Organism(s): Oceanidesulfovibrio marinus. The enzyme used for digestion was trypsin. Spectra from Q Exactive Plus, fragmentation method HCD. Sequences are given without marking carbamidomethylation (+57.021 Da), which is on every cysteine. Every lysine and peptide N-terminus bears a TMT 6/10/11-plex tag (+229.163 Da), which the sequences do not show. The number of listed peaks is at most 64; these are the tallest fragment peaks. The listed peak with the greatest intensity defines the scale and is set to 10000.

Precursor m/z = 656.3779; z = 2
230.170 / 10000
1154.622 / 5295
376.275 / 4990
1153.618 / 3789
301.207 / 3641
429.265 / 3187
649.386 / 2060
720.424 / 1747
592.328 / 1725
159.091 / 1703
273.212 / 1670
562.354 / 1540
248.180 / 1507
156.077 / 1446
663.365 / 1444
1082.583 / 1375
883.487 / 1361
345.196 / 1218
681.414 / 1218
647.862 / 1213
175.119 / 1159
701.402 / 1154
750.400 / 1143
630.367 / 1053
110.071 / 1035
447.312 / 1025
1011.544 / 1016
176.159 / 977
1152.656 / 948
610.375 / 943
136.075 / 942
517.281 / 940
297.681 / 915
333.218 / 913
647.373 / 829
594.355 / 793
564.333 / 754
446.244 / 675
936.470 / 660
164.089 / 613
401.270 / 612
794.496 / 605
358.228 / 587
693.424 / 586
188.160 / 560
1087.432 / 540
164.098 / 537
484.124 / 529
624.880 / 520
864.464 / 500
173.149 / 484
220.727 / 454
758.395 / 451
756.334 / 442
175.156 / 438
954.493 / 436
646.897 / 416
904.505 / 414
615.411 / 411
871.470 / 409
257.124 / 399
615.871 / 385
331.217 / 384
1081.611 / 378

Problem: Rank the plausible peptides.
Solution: AQYASWK (confidence 0.99)

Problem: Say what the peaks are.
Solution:
m/z 376.275: y1
m/z 562.354: y2
m/z 649.386: y3
m/z 720.424: y4
m/z 883.487: y5
m/z 1011.544: y6
m/z 301.207: b1
m/z 429.265: b2
m/z 592.328: b3
m/z 663.365: b4
m/z 750.400: b5
m/z 936.470: b6
m/z 273.212: a1
m/z 401.270: a2
m/z 564.333: a3
m/z 647.373: prec-H2O^2+
m/z 647.862: prec-NH3^2+
m/z 136.075: imm. Y
m/z 159.091: imm. W
m/z 230.170: intact tag